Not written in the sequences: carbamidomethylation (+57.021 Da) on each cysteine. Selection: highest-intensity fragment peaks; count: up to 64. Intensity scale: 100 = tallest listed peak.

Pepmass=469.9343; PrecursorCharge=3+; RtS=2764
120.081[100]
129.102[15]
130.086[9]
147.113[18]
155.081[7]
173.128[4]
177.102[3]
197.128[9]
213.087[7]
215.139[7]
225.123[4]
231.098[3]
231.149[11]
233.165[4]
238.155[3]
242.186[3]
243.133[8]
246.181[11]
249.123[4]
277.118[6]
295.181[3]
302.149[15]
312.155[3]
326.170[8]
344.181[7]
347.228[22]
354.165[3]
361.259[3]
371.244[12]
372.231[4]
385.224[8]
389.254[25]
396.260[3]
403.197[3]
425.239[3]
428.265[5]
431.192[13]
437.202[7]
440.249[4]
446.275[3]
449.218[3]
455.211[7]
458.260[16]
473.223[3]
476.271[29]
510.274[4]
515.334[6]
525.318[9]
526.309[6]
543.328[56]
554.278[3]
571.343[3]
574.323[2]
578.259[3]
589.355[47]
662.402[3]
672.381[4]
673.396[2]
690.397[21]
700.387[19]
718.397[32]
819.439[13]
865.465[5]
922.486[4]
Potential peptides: {"KLFPGFEIETVK": "99%"}
Modifications: none; From protein: Asparagine synthetase [glutamine-hydrolyzing] (ASNS, P08243); Position in protein: 221-232; Taxon: Homo sapiens; Measured neutral mass: 1406.781 Da
Peak assignments: F immonium = 120.081, y_1-H2O = 129.102, y_1-NH3 = 130.086, y_1 = 147.113, PG internal = 155.081, ET-H2O internal = 213.087, EI-CO internal = 215.139, EI-H2O internal = 225.123, ET internal = 231.098, b_2 = 242.186, EI internal = 243.133, y_2 = 246.181, FE-CO internal = 249.123, FE internal = 277.118, y_5++ = 295.181, FPG internal = 302.149, IET-H2O internal = 326.170, IET internal = 344.181, y_3 = 347.228, a_3 = 361.259, b_3-H2O = 371.244, b_3-NH3 = 372.231, b_3 = 389.254, PGFE internal = 431.192, FPGF internal = 449.218, y_4-H2O = 458.260, EIET internal = 473.223, y_4 = 476.271, y_9++ = 510.274, a_5 = 515.334, b_5-H2O = 525.318, b_5 = 543.328, y_5-H2O = 571.343, y_5 = 589.355, a_6 = 662.402, b_6-H2O = 672.381, b_6 = 690.397, y_6-H2O = 700.387, y_6 = 718.397, b_7 = 819.439, y_7 = 865.465, y_8 = 922.486

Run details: The sample was obtained from Homo sapiens. Fragmentation: HCD.